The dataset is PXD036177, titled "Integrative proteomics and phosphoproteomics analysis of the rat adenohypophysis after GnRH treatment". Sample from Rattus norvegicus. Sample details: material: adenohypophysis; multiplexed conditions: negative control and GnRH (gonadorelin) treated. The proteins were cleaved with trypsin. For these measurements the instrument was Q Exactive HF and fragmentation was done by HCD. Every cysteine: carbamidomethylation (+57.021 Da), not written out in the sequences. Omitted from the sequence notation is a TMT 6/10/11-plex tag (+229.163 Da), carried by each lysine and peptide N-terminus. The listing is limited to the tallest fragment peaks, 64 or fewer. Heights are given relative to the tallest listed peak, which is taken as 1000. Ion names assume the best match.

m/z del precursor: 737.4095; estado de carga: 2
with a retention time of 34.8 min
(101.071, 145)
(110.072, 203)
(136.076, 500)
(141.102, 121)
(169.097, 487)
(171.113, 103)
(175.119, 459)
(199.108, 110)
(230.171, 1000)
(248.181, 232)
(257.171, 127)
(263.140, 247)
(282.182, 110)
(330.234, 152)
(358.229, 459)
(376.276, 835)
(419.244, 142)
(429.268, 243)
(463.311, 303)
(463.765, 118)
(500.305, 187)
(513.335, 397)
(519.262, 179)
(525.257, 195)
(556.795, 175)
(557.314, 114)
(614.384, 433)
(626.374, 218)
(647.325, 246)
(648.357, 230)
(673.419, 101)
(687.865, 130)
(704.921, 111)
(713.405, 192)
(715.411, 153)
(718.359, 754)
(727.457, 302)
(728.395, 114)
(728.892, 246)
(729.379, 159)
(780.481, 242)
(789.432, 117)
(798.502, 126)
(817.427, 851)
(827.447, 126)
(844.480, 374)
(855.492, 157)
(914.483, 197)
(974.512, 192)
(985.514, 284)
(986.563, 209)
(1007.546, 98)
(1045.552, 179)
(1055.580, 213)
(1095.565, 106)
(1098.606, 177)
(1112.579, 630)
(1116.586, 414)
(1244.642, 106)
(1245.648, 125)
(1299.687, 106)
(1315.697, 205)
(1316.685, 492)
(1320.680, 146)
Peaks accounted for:
101.071: imm. Q
175.119: y1
230.171: whole tag
330.234: a1
358.229: b1
419.244: y3
429.268: b2
500.305: b3
728.395: precursor-H2O^2+
728.892: precursor-NH3^2+
729.379: y6-H2O
855.492: b7
974.512: y9
1045.552: y10
1055.580: b9
1116.586: y11
1299.687: b11
Candidate: QAAGGLQAELMR (very high)
Theoretical neutral mass: 1472.7972 Da
Mass error: +4.9 ppm
Matched intensity: 28%
Cleavages seen: 6 of 11
From protein: Nuclear mitotic apparatus protein 1 (Numa1, F1LW91)
Taxon: Rattus norvegicus
Residues the ladder does not order: G4-Q7, A8-E9, L10-M11
Probable second peptide in the scan: SSDQAVPAIPTSNSYSK [z=3] - y1 376.276, y2 463.311, b3 519.262, y3 626.374, b4 647.325, y4 713.405, b5 718.359, b6 817.427, y5 827.447, b7 914.483, b8 985.514, b9 1098.606, y8 1112.579